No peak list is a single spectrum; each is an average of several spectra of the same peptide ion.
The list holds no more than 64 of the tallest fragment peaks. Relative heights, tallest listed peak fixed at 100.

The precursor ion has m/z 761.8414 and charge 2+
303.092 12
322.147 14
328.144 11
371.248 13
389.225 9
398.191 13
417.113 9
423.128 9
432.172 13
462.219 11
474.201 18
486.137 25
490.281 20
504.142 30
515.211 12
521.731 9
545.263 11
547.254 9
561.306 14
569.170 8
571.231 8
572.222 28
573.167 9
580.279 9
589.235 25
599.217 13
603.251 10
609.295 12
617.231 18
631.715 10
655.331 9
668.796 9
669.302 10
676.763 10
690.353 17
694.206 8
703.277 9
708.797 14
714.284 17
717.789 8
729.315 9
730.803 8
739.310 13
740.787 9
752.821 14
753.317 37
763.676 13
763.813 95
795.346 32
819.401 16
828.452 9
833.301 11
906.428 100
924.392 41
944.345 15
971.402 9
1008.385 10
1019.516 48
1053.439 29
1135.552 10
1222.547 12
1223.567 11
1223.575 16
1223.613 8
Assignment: GEDSDISEEATEIK
Match confidence: 0.99
Molecular formula: C61H99N15O30
Theoretical neutral mass: 1521.6682 Da
Explained intensity: 39%
Assignments:
303.092 12 unknown
322.147 14 unknown
328.144 11 unknown
371.248 13 unknown
389.225 9 y3
398.191 13 unknown
417.113 9 unknown
423.128 9 unknown
432.172 13 unknown
462.219 11 unknown
474.201 18 unknown
486.137 25 b5-H2O
490.281 20 y4
504.142 30 b5
515.211 12 unknown
521.731 9 unknown
545.263 11 unknown
547.254 9 unknown
561.306 14 y5
569.170 8 unknown
571.231 8 unknown
572.222 28 unknown
573.167 9 unknown
580.279 9 unknown
589.235 25 a6
599.217 13 b6-H2O
603.251 10 unknown
609.295 12 unknown
617.231 18 b6
631.715 10 unknown
655.331 9 unknown
668.796 9 y12^2+
669.302 10 y12^2+ M+1
676.763 10 unknown
690.353 17 y6
694.206 8 unknown
703.277 9 unknown
708.797 14 unknown
714.284 17 unknown
717.789 8 unknown
729.315 9 unknown
730.803 8 unknown
739.310 13 unknown
740.787 9 unknown
752.821 14 precursor-H2O^2+
753.317 37 precursor-NH3^2+
763.676 13 unknown
763.813 95 unknown
795.346 32 unknown
819.401 16 y7
828.452 9 unknown
833.301 11 b8
906.428 100 y8
924.392 41 unknown
944.345 15 b9-H2O
971.402 9 unknown
1008.385 10 unknown
1019.516 48 y9
1053.439 29 unknown
1135.552 10 unknown
1222.547 12 unknown
1223.567 11 unknown
1223.575 16 unknown
1223.613 8 unknown

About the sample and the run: Origin (species): Zea mays. Precursor fragmentation: CID.